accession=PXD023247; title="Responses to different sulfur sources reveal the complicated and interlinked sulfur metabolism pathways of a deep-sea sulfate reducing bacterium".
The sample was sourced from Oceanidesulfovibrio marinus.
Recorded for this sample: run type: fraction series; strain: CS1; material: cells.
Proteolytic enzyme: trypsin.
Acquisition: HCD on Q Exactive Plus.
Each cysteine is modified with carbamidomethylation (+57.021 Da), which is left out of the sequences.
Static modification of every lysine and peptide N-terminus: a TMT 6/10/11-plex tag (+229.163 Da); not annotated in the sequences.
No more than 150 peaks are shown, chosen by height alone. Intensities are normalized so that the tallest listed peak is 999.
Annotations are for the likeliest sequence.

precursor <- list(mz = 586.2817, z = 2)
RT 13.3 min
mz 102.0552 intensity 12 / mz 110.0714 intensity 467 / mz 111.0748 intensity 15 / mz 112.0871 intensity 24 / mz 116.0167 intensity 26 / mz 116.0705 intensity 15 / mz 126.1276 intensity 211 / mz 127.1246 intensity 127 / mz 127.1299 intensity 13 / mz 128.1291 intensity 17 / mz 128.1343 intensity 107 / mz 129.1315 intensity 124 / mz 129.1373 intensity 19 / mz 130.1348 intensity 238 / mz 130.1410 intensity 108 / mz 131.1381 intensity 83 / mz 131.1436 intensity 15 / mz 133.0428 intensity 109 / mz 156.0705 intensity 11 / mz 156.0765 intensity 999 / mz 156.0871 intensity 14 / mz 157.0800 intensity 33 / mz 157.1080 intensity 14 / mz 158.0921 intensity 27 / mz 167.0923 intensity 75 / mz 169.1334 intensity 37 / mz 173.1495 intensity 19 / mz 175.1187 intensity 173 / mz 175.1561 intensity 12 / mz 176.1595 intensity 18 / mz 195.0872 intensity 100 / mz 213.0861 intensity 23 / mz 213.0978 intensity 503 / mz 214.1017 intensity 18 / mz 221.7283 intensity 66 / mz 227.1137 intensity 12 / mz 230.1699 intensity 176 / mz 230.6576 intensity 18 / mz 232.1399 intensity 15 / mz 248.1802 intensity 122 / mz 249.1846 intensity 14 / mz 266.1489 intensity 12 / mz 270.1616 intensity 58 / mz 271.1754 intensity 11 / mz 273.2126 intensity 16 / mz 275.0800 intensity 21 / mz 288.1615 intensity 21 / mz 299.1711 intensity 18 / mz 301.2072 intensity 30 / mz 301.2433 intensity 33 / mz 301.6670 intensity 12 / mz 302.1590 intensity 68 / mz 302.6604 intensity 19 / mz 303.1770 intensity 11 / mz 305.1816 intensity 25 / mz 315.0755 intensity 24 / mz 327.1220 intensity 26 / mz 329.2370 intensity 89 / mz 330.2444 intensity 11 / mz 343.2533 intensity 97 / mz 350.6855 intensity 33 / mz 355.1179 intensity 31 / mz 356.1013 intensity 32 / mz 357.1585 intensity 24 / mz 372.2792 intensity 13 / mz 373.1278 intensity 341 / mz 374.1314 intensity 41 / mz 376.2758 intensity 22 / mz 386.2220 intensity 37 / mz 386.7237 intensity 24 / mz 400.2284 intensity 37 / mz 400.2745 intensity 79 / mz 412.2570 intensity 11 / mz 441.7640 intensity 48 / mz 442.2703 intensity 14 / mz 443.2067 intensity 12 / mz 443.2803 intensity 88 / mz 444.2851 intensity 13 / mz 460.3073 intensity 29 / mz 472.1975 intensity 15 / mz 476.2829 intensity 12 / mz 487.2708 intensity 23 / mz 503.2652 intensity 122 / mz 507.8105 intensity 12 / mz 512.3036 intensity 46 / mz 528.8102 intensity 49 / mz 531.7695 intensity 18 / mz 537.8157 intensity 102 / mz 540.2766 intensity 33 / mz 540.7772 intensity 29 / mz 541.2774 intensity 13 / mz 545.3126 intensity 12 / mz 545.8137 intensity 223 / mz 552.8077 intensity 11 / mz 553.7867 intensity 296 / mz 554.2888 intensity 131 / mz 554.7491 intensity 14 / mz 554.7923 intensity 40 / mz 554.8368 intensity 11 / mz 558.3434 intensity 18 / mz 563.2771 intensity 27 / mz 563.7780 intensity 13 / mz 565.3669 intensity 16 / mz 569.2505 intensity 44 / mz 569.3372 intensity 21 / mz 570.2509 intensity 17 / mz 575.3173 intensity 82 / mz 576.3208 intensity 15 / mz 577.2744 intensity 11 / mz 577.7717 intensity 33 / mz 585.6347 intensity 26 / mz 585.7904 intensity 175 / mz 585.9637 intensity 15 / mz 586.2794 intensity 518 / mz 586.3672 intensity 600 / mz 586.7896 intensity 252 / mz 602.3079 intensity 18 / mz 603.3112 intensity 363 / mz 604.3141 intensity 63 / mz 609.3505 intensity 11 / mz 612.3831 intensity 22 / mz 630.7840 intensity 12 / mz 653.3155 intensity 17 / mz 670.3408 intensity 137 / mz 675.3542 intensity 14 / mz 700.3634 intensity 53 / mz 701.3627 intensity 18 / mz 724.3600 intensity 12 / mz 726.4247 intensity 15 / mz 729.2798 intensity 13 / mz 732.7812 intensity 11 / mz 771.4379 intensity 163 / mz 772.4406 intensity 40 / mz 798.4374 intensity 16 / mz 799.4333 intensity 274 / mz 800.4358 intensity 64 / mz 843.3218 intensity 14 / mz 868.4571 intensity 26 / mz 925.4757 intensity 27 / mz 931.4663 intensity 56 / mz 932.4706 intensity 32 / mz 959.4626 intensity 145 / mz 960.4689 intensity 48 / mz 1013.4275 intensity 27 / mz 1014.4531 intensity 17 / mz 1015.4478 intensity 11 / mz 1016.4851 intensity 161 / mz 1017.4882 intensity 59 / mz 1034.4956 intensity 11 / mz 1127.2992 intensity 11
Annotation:
156.0765,y1 +H
213.0978,y2 +G
373.1278,y3 +C
472.1975,y4 +V
569.2505,y5 +P
729.2798,y6 +C
843.3218,y7 +N
329.2370,b1 +V
443.2803,b2 +N
603.3112,b3 +C
700.3634,b4 +P
799.4333,b5 +V
959.4626,b6 +C
1016.4851,b7 +G
195.0872,y2-H2O
355.1179,y3-H2O
301.2433,a1
575.3173,a3
771.4379,a5
931.4663,a6
577.2744,precursor-H2O 2+
577.7717,precursor-NH3 2+
586.2794,precursor 2+
275.0800,internal NC
357.1585,internal CPV
110.0714,immonium H
133.0428,immonium C(cam)
230.1699,whole tag
126.1276,reporter ion
127.1246,reporter ion
127.1299,reporter ion
128.1291,reporter ion
128.1343,reporter ion
129.1315,reporter ion
129.1373,reporter ion
130.1348,reporter ion
130.1410,reporter ion
131.1381,reporter ion
131.1436,reporter ion
111.0748,immonium H isotope
157.0800,y1 isotope
214.1017,y2 isotope
374.1314,y3 isotope
444.2851,b2 isotope
570.2509,y5 isotope
576.3208,a3 isotope
604.3141,b3 isotope
701.3627,b4 isotope
772.4406,a5 isotope
800.4358,b5 isotope
932.4706,a6 isotope
960.4689,b6 isotope
1017.4882,b7 isotope
First choice: VNCPVCGH - 99%
Mods: only the fixed ones
Intensity explained: 60%
Backbone bonds with an ion: 7 of 7
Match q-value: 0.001
Protein match: Zinc ribbon domain-containing protein (DQK91_03260, A0A6P1ZN72)
Protein positions: 27-34
Termini: one end was not made by the enzyme
Order taken from the database: none